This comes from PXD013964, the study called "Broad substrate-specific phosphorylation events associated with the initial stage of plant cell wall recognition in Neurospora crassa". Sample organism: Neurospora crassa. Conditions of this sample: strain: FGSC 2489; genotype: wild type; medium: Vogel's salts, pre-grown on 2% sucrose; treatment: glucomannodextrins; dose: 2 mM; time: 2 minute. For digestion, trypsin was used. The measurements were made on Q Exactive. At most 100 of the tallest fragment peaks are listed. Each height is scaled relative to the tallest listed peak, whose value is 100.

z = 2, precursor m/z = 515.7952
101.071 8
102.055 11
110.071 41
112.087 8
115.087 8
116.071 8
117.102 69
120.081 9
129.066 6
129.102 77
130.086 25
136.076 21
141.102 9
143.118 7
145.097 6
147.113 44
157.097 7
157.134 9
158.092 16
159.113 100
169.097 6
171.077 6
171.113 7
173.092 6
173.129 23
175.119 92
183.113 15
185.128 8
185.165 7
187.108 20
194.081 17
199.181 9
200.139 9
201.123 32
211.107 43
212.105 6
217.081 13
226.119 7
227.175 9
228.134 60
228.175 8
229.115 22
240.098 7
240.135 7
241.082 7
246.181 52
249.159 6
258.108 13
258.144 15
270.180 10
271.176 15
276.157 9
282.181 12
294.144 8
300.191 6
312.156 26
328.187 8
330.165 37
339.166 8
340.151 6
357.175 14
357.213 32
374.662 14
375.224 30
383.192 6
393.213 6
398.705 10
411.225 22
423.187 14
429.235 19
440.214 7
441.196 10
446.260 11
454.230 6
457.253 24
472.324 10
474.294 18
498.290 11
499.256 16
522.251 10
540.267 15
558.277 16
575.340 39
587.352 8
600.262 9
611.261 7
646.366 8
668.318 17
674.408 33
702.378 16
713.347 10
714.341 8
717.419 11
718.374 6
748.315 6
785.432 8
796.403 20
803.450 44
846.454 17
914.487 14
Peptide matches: {"VQEVTVEVK": "99%"}
Molecular formula: C45H79N11O16; Theoretical neutral mass: 1029.5706 Da; Explained intensity: 40%; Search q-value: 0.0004; Protein: Uncharacterized protein (NCU07192, Q1K5V2); Position in protein: 802-810; Species: Neurospora crassa; Neutral mass: 1029.576 Da; Stretches of unproven order: V1-Q2
Ion assignments: {"147.11": "y1", "246.18": "y2", "375.22": "y3", "474.29": "y4", "575.34": "y5", "674.41": "y6", "803.45": "y7", "228.13": "b2", "357.18": "b3", "129.10": "y1-H2O", "130.09": "y1-NH3", "357.21": "y3-H2O", "914.49": "y8-NH3", "457.25": "y8-H2O(2+)", "211.11": "b2-NH3", "339.17": "b3-H2O", "340.15": "b3-NH3", "540.27": "b5-NH3", "200.14": "a2", "282.18": "int VTV-H2O", "300.19": "int VTV", "312.16": "int EVT-H2O", "328.19": "int VEV", "330.17": "int EVT", "429.24": "int EVTV", "101.07": "Imm-Q", "102.06": "Imm-E"}